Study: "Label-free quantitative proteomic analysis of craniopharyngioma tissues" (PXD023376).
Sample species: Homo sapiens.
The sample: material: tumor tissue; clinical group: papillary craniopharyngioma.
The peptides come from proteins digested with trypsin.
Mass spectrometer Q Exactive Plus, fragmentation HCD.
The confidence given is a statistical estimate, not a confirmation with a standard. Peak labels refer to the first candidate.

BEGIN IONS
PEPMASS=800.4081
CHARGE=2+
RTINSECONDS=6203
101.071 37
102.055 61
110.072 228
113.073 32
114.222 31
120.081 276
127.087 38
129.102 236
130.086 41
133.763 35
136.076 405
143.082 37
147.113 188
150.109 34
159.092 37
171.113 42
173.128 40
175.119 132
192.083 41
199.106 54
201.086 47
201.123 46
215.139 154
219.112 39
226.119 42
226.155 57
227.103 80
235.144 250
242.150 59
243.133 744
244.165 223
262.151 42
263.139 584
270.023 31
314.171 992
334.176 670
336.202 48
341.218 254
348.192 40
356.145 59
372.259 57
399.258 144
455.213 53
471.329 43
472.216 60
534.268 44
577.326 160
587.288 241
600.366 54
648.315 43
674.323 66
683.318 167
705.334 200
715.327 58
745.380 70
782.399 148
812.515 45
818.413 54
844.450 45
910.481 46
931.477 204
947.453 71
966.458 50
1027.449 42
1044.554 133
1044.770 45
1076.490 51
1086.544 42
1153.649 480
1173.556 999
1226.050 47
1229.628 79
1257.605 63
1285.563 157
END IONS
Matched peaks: 102.055 (immonium E), 129.102 (y1-H2O), 130.086 (y1-NH3), 147.113 (y1), 215.139 (a2), 243.133 (b2), 314.171 (b3), 356.145 (int PEE), 534.268 (y5), 587.288 (y11++), 648.315 (y6), 705.334 (y7), 782.399 (b7), 818.413 (y8), 947.453 (y9), 1076.490 (y10), 1173.556 (y11)
Likeliest peptide: LEALPEELGNC[Carbamidomethyl]GGLK - 99%
Calculated monoisotopic mass: 1598.7974 Da
Cleavages seen: 10 of 14
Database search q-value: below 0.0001
Protein match: Volume-regulated anion channel subunit LRRC8E (LRRC8E, Q6NSJ5)
Protein positions: 757-771
Residues the ladder does not order: L1-E2, C11-L14